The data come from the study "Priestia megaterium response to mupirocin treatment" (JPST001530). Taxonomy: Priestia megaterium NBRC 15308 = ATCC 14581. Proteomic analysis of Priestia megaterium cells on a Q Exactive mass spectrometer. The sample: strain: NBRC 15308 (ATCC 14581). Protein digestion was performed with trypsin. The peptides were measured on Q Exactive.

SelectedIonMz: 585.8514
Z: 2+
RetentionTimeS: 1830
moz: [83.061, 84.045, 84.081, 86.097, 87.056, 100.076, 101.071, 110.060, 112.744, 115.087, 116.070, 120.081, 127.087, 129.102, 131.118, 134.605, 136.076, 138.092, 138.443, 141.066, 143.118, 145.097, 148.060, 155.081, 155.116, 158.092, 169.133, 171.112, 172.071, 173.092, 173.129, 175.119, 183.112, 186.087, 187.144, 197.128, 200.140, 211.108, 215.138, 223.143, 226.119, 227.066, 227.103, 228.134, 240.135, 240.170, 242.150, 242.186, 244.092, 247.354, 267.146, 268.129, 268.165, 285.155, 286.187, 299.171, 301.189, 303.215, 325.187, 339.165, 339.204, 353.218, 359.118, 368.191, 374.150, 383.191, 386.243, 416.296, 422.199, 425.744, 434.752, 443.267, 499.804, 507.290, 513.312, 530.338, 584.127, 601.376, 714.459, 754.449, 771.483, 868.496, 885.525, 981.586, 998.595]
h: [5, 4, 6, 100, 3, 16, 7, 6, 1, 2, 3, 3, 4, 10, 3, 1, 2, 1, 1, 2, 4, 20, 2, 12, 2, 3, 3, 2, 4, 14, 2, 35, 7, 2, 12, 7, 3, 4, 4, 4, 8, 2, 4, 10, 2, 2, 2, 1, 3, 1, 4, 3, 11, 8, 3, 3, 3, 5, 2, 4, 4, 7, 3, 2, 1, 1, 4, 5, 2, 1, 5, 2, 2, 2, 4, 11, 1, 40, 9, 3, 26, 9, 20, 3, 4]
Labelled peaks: y1+ at 175.119, y2+ at 303.215, y3+ at 416.296, y4+ at 530.338, y5+ at 601.376, y5++ at 301.189, y6+ at 714.459, y7+ at 771.483, y7++ at 386.243, y8+ at 885.525, y8++ at 443.267, y9+ at 998.595, y9++ at 499.804, b2+ at 173.092, b9+ at 868.496, y1-NH3+ at 158.092, y2-NH3+ at 286.187, y4-NH3+ at 513.312, y7-NH3+ at 754.449, y8-NH3++ at 434.752, y9-NH3+ at 981.586, b2-H2O+ at 155.081, b3-H2O+ at 268.165, b4-NH3+ at 383.191, a2+ at 145.097, internal GL-CO at 143.118, internal GL at 171.112, internal NG at 172.071, internal AN at 186.087, internal TL-CO at 187.144, internal TL-H2O at 197.128, internal LN-CO at 200.140, internal TL at 215.138, internal LN at 228.134, internal GLA at 242.150, internal LK at 242.186, internal LNG at 285.155, internal LAN at 299.171, immonium K-NH3 at 84.081, immonium L/I at 86.097, immonium N at 87.056
ID: ATLNGLANLKR 99%
Chemical formula: C50H91N17O15
Monoisotopic mass: 1169.6881 Da
Precursor mass error: +0.2 ppm
Bond coverage: 9 of 10
Protein: Small ribosomal subunit protein uS5 (rpsE, A0A0B6AGQ3)
Position in protein: 139-149
Residues the ladder does not order: A1-T2